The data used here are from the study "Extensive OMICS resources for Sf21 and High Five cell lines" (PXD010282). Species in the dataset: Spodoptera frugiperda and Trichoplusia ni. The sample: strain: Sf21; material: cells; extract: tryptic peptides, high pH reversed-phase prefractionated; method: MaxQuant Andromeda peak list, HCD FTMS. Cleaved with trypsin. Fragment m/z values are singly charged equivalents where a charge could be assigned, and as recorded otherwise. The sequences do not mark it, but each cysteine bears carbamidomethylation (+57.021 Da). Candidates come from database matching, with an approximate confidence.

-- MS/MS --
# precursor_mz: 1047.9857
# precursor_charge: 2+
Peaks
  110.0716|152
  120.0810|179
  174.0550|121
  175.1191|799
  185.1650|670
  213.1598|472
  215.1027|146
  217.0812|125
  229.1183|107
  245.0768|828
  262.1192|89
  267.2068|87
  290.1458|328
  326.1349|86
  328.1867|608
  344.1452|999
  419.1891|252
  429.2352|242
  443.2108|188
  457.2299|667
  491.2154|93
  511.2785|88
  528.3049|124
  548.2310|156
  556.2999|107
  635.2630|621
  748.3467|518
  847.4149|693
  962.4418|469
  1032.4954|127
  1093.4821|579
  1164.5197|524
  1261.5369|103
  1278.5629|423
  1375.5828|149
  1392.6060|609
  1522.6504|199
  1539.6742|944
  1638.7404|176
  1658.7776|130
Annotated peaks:
mz,ion
175.1191,y1
290.1458,y2
419.1891,y3
548.2310,y4
635.2630,y5
748.3467,y6
847.4149,y7
962.4418,y8
1093.4821,y9
1164.5197,y10
1278.5629,y11
1392.6060,y12
1539.6742,y13
1638.7404,y14
213.1598,b2
328.1867,b3
457.2299,b4
556.2999,b5
1261.5369,y11-NH3
1375.5828,y12-NH3
1522.6504,y13-NH3
1658.7776,b15-H2O
185.1650,a2
429.2352,a4
528.3049,a5
215.1027,VD internal
217.0812,SE internal
229.1183,EV internal
245.0768,DE internal
262.1192,FN internal
326.1349,VDE-H2O internal
344.1452,VDE internal
443.2108,VDEV internal
491.2154,DEVF internal
120.0810,F immonium
First choice: LVDEVFNNAMDVLSEEDR
Assignment confidence: 99%
Alternative assignments: nothing close
PTMs: none; Chemical formula: C88H139N23O34S; Theoretical neutral mass: 2093.9575 Da; Mass error: -0.3 ppm; Matched intensity: 96%; Bonds covered: 16 of 17; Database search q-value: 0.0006; Source protein: Exosome RNA helicase MTR4 (LOC126911517, A0A2H1V9T2); Organism: Spodoptera frugiperda